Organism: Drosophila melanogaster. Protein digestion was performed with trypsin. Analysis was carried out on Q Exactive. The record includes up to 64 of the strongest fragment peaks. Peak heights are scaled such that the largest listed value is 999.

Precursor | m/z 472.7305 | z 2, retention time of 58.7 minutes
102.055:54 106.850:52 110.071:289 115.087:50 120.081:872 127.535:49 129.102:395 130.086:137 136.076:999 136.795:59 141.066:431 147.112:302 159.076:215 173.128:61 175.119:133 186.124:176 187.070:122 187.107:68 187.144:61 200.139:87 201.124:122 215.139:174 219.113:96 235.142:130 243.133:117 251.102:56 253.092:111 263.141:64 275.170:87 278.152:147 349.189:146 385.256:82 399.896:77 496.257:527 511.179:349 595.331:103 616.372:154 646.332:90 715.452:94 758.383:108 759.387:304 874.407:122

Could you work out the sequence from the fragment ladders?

From precursor m/z 472.7305 and charge 2+, the neutral mass comes to 943.446 Da.

The y series is read from the C-terminus and starts from water plus a proton (19.018):
y1 147.112: +128.094 = K
y2 278.152: +131.040 = M
y3 349.189: +71.037 = A
y4 496.257: +147.068 = F
y5 595.331: +99.074 = V
y6 758.383: +163.052 = Y
What is left from the last y ion to MH+: 186.07 = a gap that may be W, or A + D, or E + G (this step gives no order)

That gives [186.07]YVFAMK; these steps do not settle the rest.

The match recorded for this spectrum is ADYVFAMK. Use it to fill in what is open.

Gap 186.07 -> AD (186.064)
The peptide's calculated mass is 943.447 Da.

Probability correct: 0.99
Matched peaks: 120.081 [imm(F)], 129.102 [y1-18], 130.086 [y1-17], 136.076 [imm(Y)], 147.112 [y1], 159.076 [a2], 187.070 [b2], 219.113 [FA internal], 278.152 [y2], 349.189 [y3], 496.257 [y4], 595.331 [y5], 758.383 [y6]